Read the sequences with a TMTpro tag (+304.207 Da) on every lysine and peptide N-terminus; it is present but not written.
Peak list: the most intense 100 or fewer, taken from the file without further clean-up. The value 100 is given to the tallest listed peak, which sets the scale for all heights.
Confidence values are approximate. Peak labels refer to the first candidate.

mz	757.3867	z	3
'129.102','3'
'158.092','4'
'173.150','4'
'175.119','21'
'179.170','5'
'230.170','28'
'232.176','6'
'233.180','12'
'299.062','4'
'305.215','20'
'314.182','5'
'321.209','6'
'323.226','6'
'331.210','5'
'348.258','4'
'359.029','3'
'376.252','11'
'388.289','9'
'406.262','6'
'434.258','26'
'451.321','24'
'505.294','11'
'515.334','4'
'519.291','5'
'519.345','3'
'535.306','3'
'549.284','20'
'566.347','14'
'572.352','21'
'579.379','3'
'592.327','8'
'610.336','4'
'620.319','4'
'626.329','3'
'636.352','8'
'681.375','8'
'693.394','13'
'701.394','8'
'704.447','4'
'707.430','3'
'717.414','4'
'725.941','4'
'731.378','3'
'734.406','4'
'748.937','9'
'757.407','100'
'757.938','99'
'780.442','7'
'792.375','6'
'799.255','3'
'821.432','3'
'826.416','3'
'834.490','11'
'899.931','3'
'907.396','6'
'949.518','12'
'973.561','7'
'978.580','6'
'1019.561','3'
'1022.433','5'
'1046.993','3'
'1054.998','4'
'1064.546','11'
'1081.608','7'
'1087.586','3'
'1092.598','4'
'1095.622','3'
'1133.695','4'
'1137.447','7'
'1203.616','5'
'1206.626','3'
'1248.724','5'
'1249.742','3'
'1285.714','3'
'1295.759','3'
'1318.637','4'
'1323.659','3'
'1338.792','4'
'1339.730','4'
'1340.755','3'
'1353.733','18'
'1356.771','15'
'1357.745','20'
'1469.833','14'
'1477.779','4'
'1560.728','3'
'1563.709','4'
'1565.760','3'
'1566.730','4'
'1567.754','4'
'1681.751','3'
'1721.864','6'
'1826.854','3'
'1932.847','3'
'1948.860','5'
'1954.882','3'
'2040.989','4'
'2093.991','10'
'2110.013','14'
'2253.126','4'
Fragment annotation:
  175.119 y1+
  331.210 y3+
  515.334 y5+
  572.352 y6+
  701.394 y7+
  1133.695 y8+
  1248.724 y9+
  1721.864 y14+
  434.258 b1+
  549.284 b2+
  620.319 b3+
  792.375 b5+
  907.396 b6+
  1022.433 b7+
  1137.447 b8+
  1826.854 b12+
  158.092 y1-NH3+
  314.182 y3-NH3+
  731.378 y11-NH3++
  406.262 a1+
  592.327 a3+
  734.406 int DKEG
  305.215 whole tag
Interpretation: EDAGDDDDKEGAIGVR
Match confidence: confident
Mods: only the fixed ones
Molecular formula: C81[13C]14H154N22[15N]4O37
Theoretical neutral mass: 2269.1319 Da
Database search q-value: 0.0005
Protein match: Probable ATP-dependent RNA helicase DDX47 (Ddx47, Q9CWX9)
Protein positions: 426-441
Observed mass: 2269.138 Da
Order not fixed by the main ion series: G4-D5, G14-V15

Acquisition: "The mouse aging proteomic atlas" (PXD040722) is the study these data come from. Origin (species): Mus musculus. The sample: strain: C57BL/6J; genotype: wild type; mixed in run: ages 6, 15, 24 and 30 months. The protease used was trypsin. The peptides were measured on Orbitrap Fusion Lumos.